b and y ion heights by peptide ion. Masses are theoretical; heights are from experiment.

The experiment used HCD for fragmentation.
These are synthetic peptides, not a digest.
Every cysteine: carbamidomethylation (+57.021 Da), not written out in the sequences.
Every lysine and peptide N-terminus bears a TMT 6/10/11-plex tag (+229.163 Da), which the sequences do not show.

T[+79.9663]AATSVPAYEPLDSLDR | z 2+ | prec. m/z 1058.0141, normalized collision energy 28
175.119: 30 (y1+)
411.184: 31 (b1+)
482.221: 10 (b2+)
490.262: 58 (y4+)
553.258: 21 (b3+)
605.289: 3 (y5+)
654.306: 3 (b4+)
741.338: 4 (b5+)
815.426: 39 (y7+)
840.407: 23 (b6+)
944.468: 7 (y8+)
1107.532: 5 (y9+)
1171.560: 4 (b9+)
1275.622: 100 (y11+)
1300.602: 13 (b10+)
1374.690: 10 (y12+)
1461.722: 11 (y13+)
1562.770: 13 (y14+)
1625.766: 9 (b13+)
1633.807: 10 (y15+)
1704.844: 15 (y16+)

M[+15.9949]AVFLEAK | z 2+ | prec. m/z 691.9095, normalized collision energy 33
376.276: 86 (y1+)
377.206: 53 (b1+)
447.313: 100 (y2+)
448.243: 47 (b2+)
547.311: 54 (b3+)
576.355: 81 (y3+)
689.440: 69 (y4+)
694.380: 33 (b4+)
807.464: 11 (b5+)
836.508: 88 (y5+)
935.576: 30 (y6+)
936.506: 22 (b6+)
1006.613: 48 (y7+)
1007.543: 20 (b7+)

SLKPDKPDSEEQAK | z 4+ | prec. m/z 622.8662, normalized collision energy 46
317.202: 53 (b1+)
376.276: 82 (y1+)
394.276: 23 (b3++)
430.286: 32 (b2+)
447.313: 85 (y2+)
452.965: 3 (b6+++)
500.316: 100 (b5++)
523.659: 22 (b8+++)
552.669: 3 (b9+++)
575.371: 29 (y3+)
595.684: 5 (b10+++)
678.945: 3 (b6++)
704.414: 23 (y4+)
745.417: 12 (y9++)
784.984: 9 (b8++)
787.544: 20 (b3+)
833.457: 6 (y5+)
851.457: 9 (y11++)
893.022: 4 (b10++)
920.489: 35 (y6+)
999.624: 17 (b5+)
1035.516: 8 (y7+)
1132.568: 26 (y8+)

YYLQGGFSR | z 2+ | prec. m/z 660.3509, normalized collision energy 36
393.234: 82 (b1+)
523.262: 29 (y5+)
556.297: 99 (b2+)
651.321: 40 (y6+)
669.381: 100 (b3+)
764.405: 46 (y7+)
797.440: 68 (b4+)
854.461: 26 (b5+)
911.482: 34 (b6+)
927.468: 88 (y8+)

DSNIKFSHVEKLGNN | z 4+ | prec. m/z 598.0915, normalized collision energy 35
133.061: 8 (y1+)
247.104: 4 (y2+)
345.197: 7 (b1+)
417.209: 5 (y4+)
463.263: 35 (b8+++)
496.285: 8 (b9+++)
501.793: 3 (y7++)
508.811: 42 (b5++)
539.300: 29 (b10+++)
546.272: 13 (b3+)
570.322: 8 (y8++)
577.670: 5 (y11+++)
582.345: 38 (b6++)
625.861: 100 (b7++)
658.386: 17 (b11+++)
659.356: 4 (b4+)
694.390: 39 (b8++)
696.080: 6 (b12+++)
715.087: 7 (b13+++)
753.102: 10 (b14+++)
774.467: 13 (y5+)
808.446: 6 (b10++)
903.510: 29 (y6+)
1002.578: 10 (y7+)

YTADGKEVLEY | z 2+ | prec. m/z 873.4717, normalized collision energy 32
182.081: 1 (y1+)
393.234: 27 (b1+)
494.281: 16 (b2+)
547.816: 12 (b6++)
565.318: 8 (b3+)
612.337: 81 (b7++)
661.871: 90 (b8++)
680.345: 77 (b4+)
718.414: 76 (b9++)
737.367: 3 (b5+)
782.935: 100 (b10++)
1009.577: 2 (y6+)
1066.598: 45 (y7+)
1094.625: 2 (b6+)
1181.625: 8 (y8+)
1223.667: 3 (b7+)
1252.662: 9 (y9+)
1322.736: 2 (b8+)
1353.710: 17 (y10+)
1435.820: 1 (b9+)

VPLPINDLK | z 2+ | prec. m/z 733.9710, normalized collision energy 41
329.239: 100 (b1+)
376.276: 44 (y1+)
426.291: 15 (b2+)
464.787: 6 (y6++)
489.360: 68 (y2+)
539.375: 18 (b3+)
604.387: 15 (y3+)
718.430: 31 (y4+)
749.512: 1 (b5+)
831.514: 6 (y5+)
928.567: 39 (y6+)
978.582: 3 (b7+)
1041.651: 3 (y7+)
1138.703: 17 (y8+)

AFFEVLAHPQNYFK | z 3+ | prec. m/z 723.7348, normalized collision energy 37
301.207: 12 (b1+)
376.276: 33 (y1+)
448.276: 11 (b2+)
464.758: 1 (y5++)
513.284: 29 (y6++)
523.344: 41 (y2+)
581.814: 7 (y7++)
595.344: 13 (b3+)
621.348: 1 (b9++)
673.875: 1 (y9++)
685.377: 5 (b10++)
686.407: 28 (y3+)
724.387: 92 (b4+)
742.398: 5 (b11++)
800.450: 55 (y4+)
823.455: 80 (b5+)
823.930: 4 (b12++)
928.509: 16 (y5+)
934.998: 2 (y13++)
936.539: 72 (b6+)
1007.576: 100 (b7+)
1025.562: 84 (y6+)
1144.635: 10 (b8+)
1162.621: 4 (y7+)
1233.658: 3 (y8+)
1346.742: 2 (y9+)

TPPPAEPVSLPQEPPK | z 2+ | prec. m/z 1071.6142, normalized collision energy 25
331.218: 19 (b1+)
376.276: 3 (y1+)
473.328: 2 (y2+)
570.381: 37 (y3+)
693.413: 1 (b5+)
699.424: 2 (y4+)
809.456: 1 (y13++)
822.456: 7 (b6+)
857.982: 4 (y14++)
906.509: 100 (y15++)
924.535: 14 (y6+)
1018.577: 1 (b8+)
1037.619: 1 (y7+)
1124.651: 2 (y8+)
1218.693: 5 (b10+)
1320.772: 3 (y10+)
1572.847: 2 (b13+)

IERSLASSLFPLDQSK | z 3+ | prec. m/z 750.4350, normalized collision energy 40
296.187: 1 (y3++)
314.703: 8 (b3++)
343.254: 8 (b1+)
358.219: 7 (b4++)
376.276: 49 (y1+)
414.761: 4 (b5++)
450.279: 7 (b6++)
458.769: 17 (y6++)
463.308: 74 (y2+)
472.297: 9 (b2+)
493.795: 18 (b7++)
532.303: 3 (y7++)
537.311: 96 (b8++)
591.366: 87 (y3+)
593.853: 67 (b9++)
628.398: 6 (b3+)
667.388: 36 (b10++)
706.393: 100 (y4+)
715.430: 3 (b4+)
715.914: 7 (b11++)
772.456: 2 (b12++)
819.477: 50 (y5+)
828.514: 3 (b5+)
829.969: 9 (b13++)
889.504: 2 (y14++)
899.551: 8 (b6+)
916.530: 100 (y6+)
986.583: 7 (b7+)
1063.599: 11 (y7+)
1073.615: 40 (b8+)
1186.699: 33 (b9+)
1263.715: 1 (y9+)
1333.768: 22 (b10+)
1350.747: 1 (y10+)
1430.820: 1 (b11+)
1658.932: 4 (b13+)